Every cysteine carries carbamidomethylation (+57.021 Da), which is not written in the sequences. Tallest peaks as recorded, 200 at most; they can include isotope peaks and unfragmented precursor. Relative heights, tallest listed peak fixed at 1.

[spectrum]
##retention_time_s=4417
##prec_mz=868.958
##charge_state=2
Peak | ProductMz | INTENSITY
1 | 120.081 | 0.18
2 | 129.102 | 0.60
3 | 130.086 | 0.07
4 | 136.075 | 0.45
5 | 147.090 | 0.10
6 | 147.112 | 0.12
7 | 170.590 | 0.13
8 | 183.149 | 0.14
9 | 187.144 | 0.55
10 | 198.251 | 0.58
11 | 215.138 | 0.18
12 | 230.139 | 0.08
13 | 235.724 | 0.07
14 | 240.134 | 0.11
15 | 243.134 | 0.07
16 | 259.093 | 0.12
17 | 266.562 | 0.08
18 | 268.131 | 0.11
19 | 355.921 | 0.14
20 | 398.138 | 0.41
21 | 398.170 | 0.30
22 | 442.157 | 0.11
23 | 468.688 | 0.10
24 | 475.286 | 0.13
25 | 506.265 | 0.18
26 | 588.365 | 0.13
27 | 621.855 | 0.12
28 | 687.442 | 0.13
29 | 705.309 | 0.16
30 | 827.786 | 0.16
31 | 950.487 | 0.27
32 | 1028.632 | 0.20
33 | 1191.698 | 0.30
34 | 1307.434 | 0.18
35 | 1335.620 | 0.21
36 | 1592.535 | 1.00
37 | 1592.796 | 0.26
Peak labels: {"147.112": "y_1+", "475.286": "y_5+", "588.365": "y_6+", "687.442": "y_7+", "1028.632": "y_10+", "1191.698": "y_11+", "129.102": "y_1-H2O+", "130.086": "y_1-NH3+", "136.075": "imm. Y"}
Possible identities:
1. [Acetyl]-MDEKYDIIVLGTGLK: 0.90
Modified residues: acetylation on the N-terminus | Molecular formula: C78H129N17O25S | Monoisotopic mass: 1735.9066 Da | Backbone bonds with an ion: 6 of 14 | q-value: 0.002 | Protein's organism: Schistosoma mansoni | Observed mass: 1735.901 Da | Residues whose order the peaks leave open: M1-K4, D6-I8, G11-L14

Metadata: Source species: Schistosoma mansoni. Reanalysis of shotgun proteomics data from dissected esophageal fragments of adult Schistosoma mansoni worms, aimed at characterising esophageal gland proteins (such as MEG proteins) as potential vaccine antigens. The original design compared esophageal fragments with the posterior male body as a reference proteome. The sample: material: esophageal fragment of adult worm; time: adult, 45 days after mouse infection. Digestion was done with trypsin. Run on Q Exactive HF.